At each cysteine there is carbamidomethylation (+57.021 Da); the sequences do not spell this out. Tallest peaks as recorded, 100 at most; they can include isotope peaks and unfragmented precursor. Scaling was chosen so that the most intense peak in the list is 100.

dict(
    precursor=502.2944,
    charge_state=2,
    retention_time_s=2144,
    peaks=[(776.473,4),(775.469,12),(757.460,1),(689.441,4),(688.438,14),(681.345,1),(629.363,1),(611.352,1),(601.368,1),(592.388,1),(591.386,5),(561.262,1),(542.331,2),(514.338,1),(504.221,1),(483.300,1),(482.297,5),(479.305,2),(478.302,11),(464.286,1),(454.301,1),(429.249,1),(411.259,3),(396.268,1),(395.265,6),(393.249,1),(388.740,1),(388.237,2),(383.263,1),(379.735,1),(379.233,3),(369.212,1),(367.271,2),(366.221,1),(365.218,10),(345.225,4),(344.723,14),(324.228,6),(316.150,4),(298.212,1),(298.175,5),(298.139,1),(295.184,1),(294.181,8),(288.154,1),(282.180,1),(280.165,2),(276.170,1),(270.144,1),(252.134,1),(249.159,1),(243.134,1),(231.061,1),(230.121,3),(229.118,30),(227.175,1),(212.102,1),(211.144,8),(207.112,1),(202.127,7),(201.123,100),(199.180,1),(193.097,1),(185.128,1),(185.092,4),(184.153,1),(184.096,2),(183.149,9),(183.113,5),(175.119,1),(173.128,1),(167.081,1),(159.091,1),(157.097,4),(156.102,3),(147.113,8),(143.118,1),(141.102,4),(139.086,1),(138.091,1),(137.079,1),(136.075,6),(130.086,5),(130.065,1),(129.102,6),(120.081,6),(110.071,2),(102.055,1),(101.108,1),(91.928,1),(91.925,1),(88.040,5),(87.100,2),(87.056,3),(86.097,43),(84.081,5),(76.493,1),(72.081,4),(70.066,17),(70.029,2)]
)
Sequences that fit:
1. DLSPLLAFK - confident
Theoretical neutral mass: 1002.5750 Da
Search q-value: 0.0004
Source protein: Phosphoglucosamine mutase (glmM, F4LU02)
Location: 18-26
Measured neutral mass: 1002.574 Da
Interpreted peaks:
ion	m/z
imm. P	70.066
imm. K-17	84.081
imm. L/I	86.097
imm. L/I isotope	87.100
a1	88.040
imm. K	101.108
imm. F	120.081
y1-18	129.102
y1-17	130.086
y1	147.113
internal SP-28	157.097
internal SP-18	167.081
internal PL-28	183.149
internal PL-28 isotope	184.153
internal SP	185.092
internal LA	185.128
internal LL-28	199.180
a2	201.123
a2 isotope	202.127
internal PL	211.144
internal LL	227.175
b2	229.118
b2 isotope	230.121
y2-18	276.170
internal LSP-18	280.165
a3	288.154
y2	294.181
y2 isotope	295.184
b3-18	298.139
internal LSP	298.175
internal LLA	298.212
b3	316.150
internal PLL	324.228
y6^2	344.723
y6^2 isotope	345.225
y3	365.218
y3 isotope	366.221
y7-18^2	379.233
y7-18^2 isotope	379.735
y7^2	388.237
y7^2 isotope	388.740
internal PLLA	395.265
internal PLLA isotope	396.268
internal LSPL	411.259
y4	478.302
y4 isotope	479.305
internal PLLAF	542.331
y5	591.386
y5 isotope	592.388
y6	688.438
y6 isotope	689.441
y7-18	757.460
y7	775.469
y7 isotope	776.473

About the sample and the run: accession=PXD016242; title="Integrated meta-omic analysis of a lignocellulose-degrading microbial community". A cellulose-degrading, methane-producing microbial consortium (SEM1b) enriched from a biogas reactor was grown on spruce cellulose and sampled over its life cycle at eight time points in triplicate flasks. Metaproteomics, with metatranscriptomics and metabolomics, was used to estimate absolute protein and RNA levels and protein-to-RNA ratios per population over time. The sample: organism: SEM1b microbial consortium (Ruminiclostridium thermocellum, Coprothermobacter proteolyticus, Methanothermobacter thermautotrophicus and others); material: cells from culture; medium: spruce cellulose medium; time: 18 h. The proteins were cleaved with trypsin. Fragmentation: HCD; instrument: Q Exactive.